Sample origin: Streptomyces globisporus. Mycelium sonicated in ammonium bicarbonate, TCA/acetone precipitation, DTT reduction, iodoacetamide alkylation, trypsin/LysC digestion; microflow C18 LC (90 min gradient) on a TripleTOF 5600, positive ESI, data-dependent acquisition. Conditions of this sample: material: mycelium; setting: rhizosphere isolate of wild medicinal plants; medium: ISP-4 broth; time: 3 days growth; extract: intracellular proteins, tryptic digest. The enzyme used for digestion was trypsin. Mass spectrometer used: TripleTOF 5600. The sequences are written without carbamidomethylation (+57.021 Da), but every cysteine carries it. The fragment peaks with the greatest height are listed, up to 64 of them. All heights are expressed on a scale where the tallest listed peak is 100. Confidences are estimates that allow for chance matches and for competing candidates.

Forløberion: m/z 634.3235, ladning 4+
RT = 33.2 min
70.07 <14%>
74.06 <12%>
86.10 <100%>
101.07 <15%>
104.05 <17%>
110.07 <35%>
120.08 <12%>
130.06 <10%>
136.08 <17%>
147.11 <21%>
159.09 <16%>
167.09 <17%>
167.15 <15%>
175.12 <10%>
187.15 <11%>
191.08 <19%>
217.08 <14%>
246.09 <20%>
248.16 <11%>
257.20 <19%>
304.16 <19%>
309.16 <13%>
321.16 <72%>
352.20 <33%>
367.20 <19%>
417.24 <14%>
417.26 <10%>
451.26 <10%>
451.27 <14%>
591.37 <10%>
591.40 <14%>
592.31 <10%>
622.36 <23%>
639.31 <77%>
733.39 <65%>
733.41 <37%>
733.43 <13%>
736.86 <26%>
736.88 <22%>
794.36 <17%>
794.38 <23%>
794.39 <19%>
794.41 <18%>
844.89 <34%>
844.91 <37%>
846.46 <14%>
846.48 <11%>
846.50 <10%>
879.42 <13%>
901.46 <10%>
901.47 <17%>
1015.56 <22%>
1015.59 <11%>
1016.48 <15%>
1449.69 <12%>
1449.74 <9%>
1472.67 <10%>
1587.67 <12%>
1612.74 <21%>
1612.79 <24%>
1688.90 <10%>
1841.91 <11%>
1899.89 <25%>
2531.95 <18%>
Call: TLHVGPQITDGSLAQHWTGTWTK (confidence 0.99)
Modified residues: none; Formula: C114H172N32O34; Explained intensity: 38%; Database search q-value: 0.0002; Protein match: Peptidase S8 and S53, subtilisin, kexin, sedolisin (SGL43_05262, A0ABM9H3L1); Location: 760-782; Organism: Streptomyces globisporus; Order taken from the database: T1-H3, G5-Q7, G11-Q15, G19-W21
Marked peaks:
86.10	imm(L/I)
733.39	b7
844.91	y15++
110.07	imm(H)
352.20	b3
736.86	y13++
794.38	y14++
147.11	y1
367.20	b7++
159.09	imm(W)
101.07	imm(Q)
1016.48	y8
451.27	b4
70.07	imm(P)
879.42	y7
248.16	y2
846.48	b8
1841.91	b17
187.15	a2
592.31	y5
901.46	y16++